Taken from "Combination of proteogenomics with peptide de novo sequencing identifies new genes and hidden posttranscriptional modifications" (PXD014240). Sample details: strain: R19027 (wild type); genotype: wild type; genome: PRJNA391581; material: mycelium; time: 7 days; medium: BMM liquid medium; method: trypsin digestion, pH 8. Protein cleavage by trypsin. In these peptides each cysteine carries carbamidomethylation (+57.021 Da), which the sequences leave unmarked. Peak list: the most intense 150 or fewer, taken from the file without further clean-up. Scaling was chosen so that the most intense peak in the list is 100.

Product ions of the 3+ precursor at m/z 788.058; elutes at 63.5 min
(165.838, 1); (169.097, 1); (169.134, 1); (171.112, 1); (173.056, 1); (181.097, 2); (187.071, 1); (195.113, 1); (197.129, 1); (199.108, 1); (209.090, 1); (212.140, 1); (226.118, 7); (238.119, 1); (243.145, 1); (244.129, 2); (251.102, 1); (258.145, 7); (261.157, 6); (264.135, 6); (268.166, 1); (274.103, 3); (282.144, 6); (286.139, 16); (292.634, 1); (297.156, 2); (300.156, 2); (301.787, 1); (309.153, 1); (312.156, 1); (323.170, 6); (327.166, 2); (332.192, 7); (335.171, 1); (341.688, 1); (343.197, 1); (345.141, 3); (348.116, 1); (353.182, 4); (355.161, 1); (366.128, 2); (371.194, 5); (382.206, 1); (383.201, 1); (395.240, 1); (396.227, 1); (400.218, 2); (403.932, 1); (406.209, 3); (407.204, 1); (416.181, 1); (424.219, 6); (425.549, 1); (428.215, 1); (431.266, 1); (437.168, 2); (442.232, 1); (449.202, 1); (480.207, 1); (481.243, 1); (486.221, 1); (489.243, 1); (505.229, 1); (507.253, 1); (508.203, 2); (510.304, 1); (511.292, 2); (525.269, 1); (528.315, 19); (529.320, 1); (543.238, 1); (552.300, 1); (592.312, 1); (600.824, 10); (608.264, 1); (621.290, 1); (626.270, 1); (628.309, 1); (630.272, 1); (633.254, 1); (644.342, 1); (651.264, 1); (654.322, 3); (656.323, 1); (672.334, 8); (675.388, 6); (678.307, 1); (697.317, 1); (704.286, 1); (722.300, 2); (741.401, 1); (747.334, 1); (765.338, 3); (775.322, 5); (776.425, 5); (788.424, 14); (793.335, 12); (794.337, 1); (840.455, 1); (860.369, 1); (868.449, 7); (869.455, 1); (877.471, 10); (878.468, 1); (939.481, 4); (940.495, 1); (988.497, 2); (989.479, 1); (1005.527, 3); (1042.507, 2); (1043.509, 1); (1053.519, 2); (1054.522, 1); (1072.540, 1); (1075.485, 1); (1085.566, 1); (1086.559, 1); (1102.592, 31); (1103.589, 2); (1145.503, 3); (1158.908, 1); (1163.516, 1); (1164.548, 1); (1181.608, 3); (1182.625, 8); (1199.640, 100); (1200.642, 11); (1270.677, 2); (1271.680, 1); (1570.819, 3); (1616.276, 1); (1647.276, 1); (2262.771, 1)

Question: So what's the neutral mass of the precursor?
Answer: First m/z − 1.00728, then × 3: 2361.152 Da.

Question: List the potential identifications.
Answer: DGIYSDAAPTTAPPQTTFPVANK
P(correct): 99%

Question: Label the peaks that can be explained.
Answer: 169.097 internal AP, 169.134 internal PV-CO, 171.112 internal GI, 173.056 b(2), 181.097 internal PT-H2O, 187.071 internal DA, 195.113 internal PP, 197.129 internal PV, 199.108 internal PT, 226.118 internal PQ, 243.145 y(2)-H2O, 244.129 y(2)-NH3, 251.102 internal YS, 258.145 a(3), 261.157 y(2), 268.166 internal PVA, 274.103 internal SDA, 282.144 internal PTT-H2O, 286.139 b(3), 300.156 internal PTT, 309.153 internal PQT-H2O, 323.170 internal PPQ, 327.166 internal PQT, 332.192 y(3), 345.141 internal SDAA, 348.116 internal YSD-H2O, 355.161 internal DAAP, 366.128 internal YSD, 371.194 internal APTT, 382.206 internal PVAN, 424.219 internal PPQT, 428.215 internal PQTT, 431.266 y(4), 437.168 internal YSDA, 449.202 b(4), 511.292 y(5)-NH3, 525.269 internal PPQTT, 528.315 y(5), 529.320 y(5) 13C, 633.254 b(6)-H2O, 651.264 b(6), 672.334 internal PPQTTF, 675.388 y(6), 704.286 b(7)-H2O, 722.300 b(7), 765.338 a(8), 775.322 b(8)-H2O, 776.425 y(7), 793.335 b(8), 794.337 b(8) 13C, 877.471 y(8), 878.468 y(8) 13C, 988.497 y(9)-NH3, 1005.527 y(9), 1085.566 y(10)-NH3, 1086.559 y(21)-H2O 2+, 1102.592 y(10), 1103.589 y(10) 13C, 1145.503 b(12)-H2O, 1163.516 b(12), 1181.608 y(11)-H2O, 1182.625 y(11)-NH3, 1199.640 y(11), 1200.642 y(11) 13C, 1270.677 y(12), 1271.680 y(12) 13C